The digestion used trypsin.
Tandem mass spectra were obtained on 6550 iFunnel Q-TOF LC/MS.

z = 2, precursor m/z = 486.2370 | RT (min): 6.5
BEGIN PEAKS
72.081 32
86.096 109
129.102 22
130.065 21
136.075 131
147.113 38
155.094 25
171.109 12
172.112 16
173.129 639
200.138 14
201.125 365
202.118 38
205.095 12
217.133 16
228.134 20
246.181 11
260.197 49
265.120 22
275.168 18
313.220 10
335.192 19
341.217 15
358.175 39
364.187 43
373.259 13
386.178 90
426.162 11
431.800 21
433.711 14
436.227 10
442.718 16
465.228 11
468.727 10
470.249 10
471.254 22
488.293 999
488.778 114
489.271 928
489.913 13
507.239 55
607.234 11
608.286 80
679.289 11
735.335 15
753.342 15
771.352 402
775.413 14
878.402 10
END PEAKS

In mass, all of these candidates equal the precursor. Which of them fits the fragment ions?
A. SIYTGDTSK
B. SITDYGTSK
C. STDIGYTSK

A

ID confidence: 99%
Assigned peaks: 86.096 L/I immonium, 129.102 y1-H2O, 136.075 Y immonium, 147.113 y1, 173.129 a2, 201.125 b2, 265.120 int(YT), 335.192 y3, 364.187 b3, 386.178 y7++, 433.711 y8-H2O++, 442.718 y8++, 465.228 b4, 507.239 y5, 608.286 y6, 753.342 y7-H2O, 771.352 y7